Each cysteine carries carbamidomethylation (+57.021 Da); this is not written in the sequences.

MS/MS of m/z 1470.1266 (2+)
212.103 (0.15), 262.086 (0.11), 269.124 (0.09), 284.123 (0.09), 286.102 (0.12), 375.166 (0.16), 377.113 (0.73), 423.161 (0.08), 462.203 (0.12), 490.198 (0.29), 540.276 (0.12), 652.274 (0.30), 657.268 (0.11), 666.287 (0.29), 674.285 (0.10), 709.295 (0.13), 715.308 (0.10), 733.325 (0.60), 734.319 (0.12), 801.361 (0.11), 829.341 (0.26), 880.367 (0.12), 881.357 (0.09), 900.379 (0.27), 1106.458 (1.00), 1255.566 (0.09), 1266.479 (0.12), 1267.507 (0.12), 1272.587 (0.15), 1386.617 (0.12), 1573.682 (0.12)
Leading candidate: TCDIKDPSQNINWTCPEGGGGPNYAGM
Est. probability: 0.90
Monoisotopic mass: 2938.2320 Da
Mass error: +2.3 ppm
Intensity explained: 76%
Bonds covered: 11 of 26
From protein: Electron transfer flavoprotein-ubiquinone oxidoreductase (SAMN04488557_2849, A0A1I7NQA5)
Order taken from the database: T1-C2, K5-D6, P7-I11, W13-T14, P16-E17, P22-M27
Peak annotations:
212.103  internal-PN
262.086  b2
269.124  internal-GPN
284.123  internal-PEG
375.166  internal-PNY
377.113  b3
462.203  a4
490.198  b4
540.276  internal-PSQNI
652.274  y6
709.295  y7
715.308  b6-H2O
733.325  b6
880.367  y10
900.379  b8-NH3
1106.458  y12
1255.566  b11-NH3
1266.479  y13
1272.587  b11
1386.617  b12

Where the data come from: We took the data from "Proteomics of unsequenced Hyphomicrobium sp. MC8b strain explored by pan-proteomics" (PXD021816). Source species: Hyphomicrobium sp. MC8b. Conditions of this sample: strain: MC8b; material: cells; medium: mineral minimal medium; time: exponential phase; genome: PRJEB40967. The protein sample was treated with trypsin for digestion. Instrument | Q Exactive HF.